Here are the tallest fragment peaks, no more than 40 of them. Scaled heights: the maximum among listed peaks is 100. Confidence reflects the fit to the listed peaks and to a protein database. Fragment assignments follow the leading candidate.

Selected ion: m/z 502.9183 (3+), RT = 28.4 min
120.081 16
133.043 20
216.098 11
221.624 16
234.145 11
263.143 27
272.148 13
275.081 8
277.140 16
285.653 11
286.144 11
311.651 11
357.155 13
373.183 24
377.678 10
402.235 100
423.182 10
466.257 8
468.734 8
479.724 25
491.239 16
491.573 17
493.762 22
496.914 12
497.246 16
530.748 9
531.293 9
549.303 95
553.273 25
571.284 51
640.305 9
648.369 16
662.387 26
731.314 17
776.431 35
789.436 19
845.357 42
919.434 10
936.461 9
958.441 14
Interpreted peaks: 120.081 is imm. F, 133.043 is imm. C(cam), 234.145 is y2, 275.081 is internal-C(+57.02)N, 277.140 is b5-H2O²⁺, 286.144 is b5²⁺, 357.155 is b6-H2O²⁺, 373.183 is b3, 402.235 is y4, 423.182 is b7²⁺, 468.734 is y8²⁺, 479.724 is b8²⁺, 496.914 is precursor-H2O³⁺, 497.246 is precursor-NH3³⁺, 531.293 is y5-H2O, 549.303 is y5, 553.273 is b5-H2O, 571.284 is b5, 662.387 is y6, 731.314 is b6, 776.431 is y7, 845.357 is b7, 919.434 is y8-NH3, 936.461 is y8, 958.441 is b8
Call: RESPTC(+57.02)NLFPASK, confident
Mods: carbamidomethylation on C6
Explained intensity: 74%
Bond coverage: 7 of 12
Order taken from the database: R1-S3, P4-T5, P10-A11, S12-K13

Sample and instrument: Sample conditions: run type: standard. Which fragmentation method? HCD. No biological sample was used; the peptides were synthesised.